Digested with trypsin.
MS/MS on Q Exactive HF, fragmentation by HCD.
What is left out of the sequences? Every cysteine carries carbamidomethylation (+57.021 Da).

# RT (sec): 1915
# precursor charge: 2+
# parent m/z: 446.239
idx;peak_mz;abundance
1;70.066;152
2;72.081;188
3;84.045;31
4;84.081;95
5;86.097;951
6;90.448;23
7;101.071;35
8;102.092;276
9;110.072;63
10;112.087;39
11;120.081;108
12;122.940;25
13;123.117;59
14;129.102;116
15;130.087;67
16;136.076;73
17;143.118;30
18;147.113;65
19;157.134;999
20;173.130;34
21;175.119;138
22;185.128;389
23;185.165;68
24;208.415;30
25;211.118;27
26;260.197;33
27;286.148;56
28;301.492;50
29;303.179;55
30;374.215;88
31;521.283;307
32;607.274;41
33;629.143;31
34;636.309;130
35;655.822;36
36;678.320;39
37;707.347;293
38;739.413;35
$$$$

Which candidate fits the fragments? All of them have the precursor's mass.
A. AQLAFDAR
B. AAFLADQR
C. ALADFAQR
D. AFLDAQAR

Choice C, ALADFAQR.

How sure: very strong, 99%
Ions assigned: y1 175.119, y2 303.179, y3 374.215, y4 521.283, y5 636.309, y6 707.347, b2 185.128, y2-NH3 286.148, a2 157.134, immonium Q-NH3 84.045, immonium L/I 86.097, immonium Q 101.071, immonium R-NH3 112.087, immonium F 120.081